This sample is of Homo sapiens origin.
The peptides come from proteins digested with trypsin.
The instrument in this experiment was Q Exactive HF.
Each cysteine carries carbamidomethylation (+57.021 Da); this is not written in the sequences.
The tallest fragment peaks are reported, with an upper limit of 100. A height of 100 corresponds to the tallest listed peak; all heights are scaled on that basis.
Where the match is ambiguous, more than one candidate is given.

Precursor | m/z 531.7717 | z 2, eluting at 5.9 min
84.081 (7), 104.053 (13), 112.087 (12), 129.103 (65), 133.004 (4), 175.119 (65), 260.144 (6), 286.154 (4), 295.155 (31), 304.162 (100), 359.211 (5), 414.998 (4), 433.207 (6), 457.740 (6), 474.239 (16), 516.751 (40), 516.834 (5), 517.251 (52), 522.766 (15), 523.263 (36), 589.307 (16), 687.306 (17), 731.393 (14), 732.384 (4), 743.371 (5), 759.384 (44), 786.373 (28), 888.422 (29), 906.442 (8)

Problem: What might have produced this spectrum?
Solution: MKVDREER
How sure: 0.99

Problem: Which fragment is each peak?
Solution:
84.081	Imm-K-NH3
104.053	Imm-M
112.087	Imm-R-NH3
175.119	y(1)
260.144	b(2)
286.154	y(2)-H2O
295.155	y(4)²⁺
304.162	y(2)
359.211	b(3)
433.207	y(3)
457.740	y(7)-NH3²⁺
474.239	b(4)
522.766	p-H2O²⁺
523.263	p-NH3²⁺
589.307	y(4)
687.306	y(5)-NH3
731.393	a(6)
759.384	b(6)
786.373	y(6)-NH3
888.422	b(7)

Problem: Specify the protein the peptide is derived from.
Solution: Inter-alpha-trypsin inhibitor heavy chain H1 (ITIH1, P19827), residues 579 to 586.

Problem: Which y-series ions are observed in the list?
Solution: y1, y2, y3 and y4.

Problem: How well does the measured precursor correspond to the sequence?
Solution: Expected m/z 531.7717; deviation +0.1 ppm.

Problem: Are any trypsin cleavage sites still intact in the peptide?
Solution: The sequence shows 2: after K2 and R5.